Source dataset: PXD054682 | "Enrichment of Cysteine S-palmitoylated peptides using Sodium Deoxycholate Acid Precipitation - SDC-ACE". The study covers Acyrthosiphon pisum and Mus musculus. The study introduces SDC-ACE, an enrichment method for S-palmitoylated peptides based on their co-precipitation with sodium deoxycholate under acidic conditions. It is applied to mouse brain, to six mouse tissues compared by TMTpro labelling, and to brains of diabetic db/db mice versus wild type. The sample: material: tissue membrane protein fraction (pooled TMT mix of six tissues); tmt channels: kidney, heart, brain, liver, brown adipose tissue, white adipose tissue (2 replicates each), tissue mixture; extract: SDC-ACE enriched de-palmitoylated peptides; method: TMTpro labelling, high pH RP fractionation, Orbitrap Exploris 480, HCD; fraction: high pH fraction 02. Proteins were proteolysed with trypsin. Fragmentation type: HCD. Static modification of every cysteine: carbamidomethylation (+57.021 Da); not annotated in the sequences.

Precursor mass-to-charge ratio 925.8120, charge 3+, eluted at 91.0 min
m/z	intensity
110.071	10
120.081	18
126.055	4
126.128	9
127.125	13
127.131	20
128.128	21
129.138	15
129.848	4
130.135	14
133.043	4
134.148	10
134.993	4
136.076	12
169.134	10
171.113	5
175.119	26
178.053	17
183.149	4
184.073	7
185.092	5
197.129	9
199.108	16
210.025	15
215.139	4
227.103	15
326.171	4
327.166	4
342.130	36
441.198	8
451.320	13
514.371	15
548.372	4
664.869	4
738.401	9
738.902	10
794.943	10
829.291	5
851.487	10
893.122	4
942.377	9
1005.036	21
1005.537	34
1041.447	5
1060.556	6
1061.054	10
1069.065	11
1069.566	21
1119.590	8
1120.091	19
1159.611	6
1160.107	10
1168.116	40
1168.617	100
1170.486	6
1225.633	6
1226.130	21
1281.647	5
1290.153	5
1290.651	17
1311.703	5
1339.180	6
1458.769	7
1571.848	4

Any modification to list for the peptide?
No, nothing to report.

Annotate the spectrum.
{"imm. F": 120.081, "imm. C(cam)": 133.043, "a(2)": 169.134, "y(1)": 175.119, "b(2)": 197.129, "b(3)": 326.171, "internal PTQ": 327.166, "internal PED": 342.130, "b(4)": 441.198, "y(4)": 514.371, "y(11)++": 664.869, "y(12)++": 738.401, "y(12)++ iso1": 738.902, "y(13)++": 794.943, "y(14)++": 851.487, "y(16)++": 1005.036, "y(16)++ iso1": 1005.537, "y(17)-NH3++": 1060.556, "y(17)-NH3++ iso1": 1061.054, "y(17)++": 1069.065, "y(17)++ iso1": 1069.566, "y(18)++": 1119.590, "y(18)++ iso1": 1120.091, "y(19)-NH3++": 1159.611, "y(19)-NH3++ iso1": 1160.107, "y(19)++": 1168.116, "y(19)++ iso1": 1168.617, "y(20)++": 1225.633, "y(21)-NH3++": 1281.647, "y(21)++": 1290.153, "y(11)-NH3": 1311.703, "y(12)-NH3": 1458.769, "y(13)-NH3": 1571.848}

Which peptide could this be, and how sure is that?
VPEDPTQCFLLFANQTERDIILR (0.99)